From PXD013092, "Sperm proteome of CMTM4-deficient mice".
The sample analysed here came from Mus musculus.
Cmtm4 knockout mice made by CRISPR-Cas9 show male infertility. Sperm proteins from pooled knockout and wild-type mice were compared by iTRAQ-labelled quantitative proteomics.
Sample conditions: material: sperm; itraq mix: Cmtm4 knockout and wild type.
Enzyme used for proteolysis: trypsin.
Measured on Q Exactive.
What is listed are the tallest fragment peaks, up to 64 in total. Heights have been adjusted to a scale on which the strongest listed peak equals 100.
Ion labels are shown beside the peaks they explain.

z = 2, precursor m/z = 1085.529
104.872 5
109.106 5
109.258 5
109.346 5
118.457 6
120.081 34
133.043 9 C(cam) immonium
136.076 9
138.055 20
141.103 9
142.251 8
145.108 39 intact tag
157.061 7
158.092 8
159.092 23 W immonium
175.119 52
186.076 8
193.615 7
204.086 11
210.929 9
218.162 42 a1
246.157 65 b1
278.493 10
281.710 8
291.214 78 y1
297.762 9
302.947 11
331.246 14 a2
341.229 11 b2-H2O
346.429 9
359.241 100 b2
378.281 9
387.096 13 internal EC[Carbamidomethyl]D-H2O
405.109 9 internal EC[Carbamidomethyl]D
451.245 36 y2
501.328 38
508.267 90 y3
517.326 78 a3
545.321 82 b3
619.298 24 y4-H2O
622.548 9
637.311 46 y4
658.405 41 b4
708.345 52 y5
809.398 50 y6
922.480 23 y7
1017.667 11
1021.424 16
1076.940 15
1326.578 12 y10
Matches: {"[iTRAQ4plex]-TLWLWEC[Carbamidomethyl]DITAEGC[Carbamidomethyl]K[iTRAQ4plex]": 0.99}
Molecular formula: C91[13C]6H148N22[15N]2O28S2
Matched intensity: 73%
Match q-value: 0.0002
Protein: Ribonuclease inhibitor (Rnh1, Q91VI7)
Protein's organism: Mus musculus
Order not shown by the fragments: E6-D8